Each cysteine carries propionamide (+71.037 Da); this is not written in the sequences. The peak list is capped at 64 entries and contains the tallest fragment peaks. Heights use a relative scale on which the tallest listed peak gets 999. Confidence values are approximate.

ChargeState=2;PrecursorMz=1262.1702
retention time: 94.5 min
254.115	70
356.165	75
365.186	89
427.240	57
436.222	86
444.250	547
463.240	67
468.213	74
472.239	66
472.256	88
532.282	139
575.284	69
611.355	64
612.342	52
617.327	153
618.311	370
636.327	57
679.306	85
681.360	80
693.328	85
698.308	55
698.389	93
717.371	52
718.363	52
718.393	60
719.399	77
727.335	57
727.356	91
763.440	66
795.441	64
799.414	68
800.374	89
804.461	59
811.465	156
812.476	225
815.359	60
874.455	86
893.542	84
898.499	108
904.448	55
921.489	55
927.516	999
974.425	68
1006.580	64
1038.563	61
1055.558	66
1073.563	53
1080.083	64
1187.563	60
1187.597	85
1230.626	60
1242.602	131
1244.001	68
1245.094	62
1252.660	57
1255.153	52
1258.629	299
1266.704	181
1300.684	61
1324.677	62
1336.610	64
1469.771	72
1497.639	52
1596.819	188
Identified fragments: 444.250 = y4; 618.311 = y6 +SS; 717.371 = y7 +V; 927.516 = y9 +PL; 1055.558 = y10 +Q; 698.389 = b7; 811.465 = b8 +I; 898.499 = b9 +S; 1187.597 = b12 +SSD; 1258.629 = b13 +A; 1596.819 = b16 +PLQ; 1038.563 = y10-NH3; 681.360 = b7-NH3; 1230.626 = a13
Top hit: NAIAITNISSSDAPLQPLVSSPSLQ (confidence 0.90)
Share of listed intensity explained: 45%
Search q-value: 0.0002
Precursor neutral mass: 2522.326 Da
Order not shown by the fragments: N1-N7, S10-D12, P14-L15, P17-L18, P22-Q25

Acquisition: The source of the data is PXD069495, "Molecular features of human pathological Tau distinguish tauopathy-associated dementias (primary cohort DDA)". Taxonomy: Homo sapiens. Digest: trypsin. MS used: timsTOF Pro.